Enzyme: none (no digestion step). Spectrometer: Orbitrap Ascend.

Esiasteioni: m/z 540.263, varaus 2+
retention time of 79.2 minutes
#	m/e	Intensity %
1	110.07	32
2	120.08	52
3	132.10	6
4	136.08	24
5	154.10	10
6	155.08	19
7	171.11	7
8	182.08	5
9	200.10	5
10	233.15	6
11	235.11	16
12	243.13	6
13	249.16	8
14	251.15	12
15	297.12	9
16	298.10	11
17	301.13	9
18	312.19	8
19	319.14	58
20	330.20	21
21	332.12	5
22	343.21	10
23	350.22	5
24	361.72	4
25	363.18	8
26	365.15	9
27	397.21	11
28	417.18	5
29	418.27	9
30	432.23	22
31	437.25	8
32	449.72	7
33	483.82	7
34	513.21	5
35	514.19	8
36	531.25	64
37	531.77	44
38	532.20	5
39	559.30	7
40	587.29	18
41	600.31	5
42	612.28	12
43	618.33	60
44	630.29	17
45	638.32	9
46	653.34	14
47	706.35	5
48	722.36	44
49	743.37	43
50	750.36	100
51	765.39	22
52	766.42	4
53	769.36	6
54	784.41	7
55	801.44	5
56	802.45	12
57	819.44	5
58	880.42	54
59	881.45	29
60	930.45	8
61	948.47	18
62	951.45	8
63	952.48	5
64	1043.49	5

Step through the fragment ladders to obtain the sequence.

The uncharged mass of the precursor at m/z 540.263 (2+) is 1078.511 Da.

The y ions, taken from the C-terminus, build up from water plus a proton (19.018):
y1 182.08: +163.06 = Y
y2 319.14: +137.06 = H
y3 432.23: +113.09 = L/I
y5 618.33: +186.10 = a gap, perhaps S + V
y6 765.39: +147.06 = F
y7 880.42: +115.03 = D
y8 951.45: +71.03 = A
Interval from the last y ion to the full peptide (MH+): 128.07 = Q

These steps get as far as QADF<gap 186.10>LHY, leaving the gaps open. I and L are not distinguished.

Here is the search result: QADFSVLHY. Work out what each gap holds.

SV weighs 186.100, for the gap of 186.10.
Calculated mass 1078.508 Da; observed 1078.511 Da.

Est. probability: 99%
Fragment matches: 110.07 -> Imm-H | 120.08 -> Imm-F | 136.08 -> Imm-Y | 182.08 -> y1 | 200.10 -> b2 | 235.11 -> internal FS | 251.15 -> internal LH | 297.12 -> b3-H2O | 298.10 -> b3-NH3 | 301.13 -> y2-H2O | 319.14 -> y2 | 350.22 -> internal VLH | 432.23 -> y3 | 437.25 -> internal SVLH | 449.72 -> b8(2+) | 531.25 -> p-H2O(2+) | 532.20 -> b5-NH3 | 600.31 -> y5-H2O | 618.33 -> y5 | 630.29 -> b6-H2O | 743.37 -> b7-H2O | 765.39 -> y6 | 880.42 -> y7 | 951.45 -> y8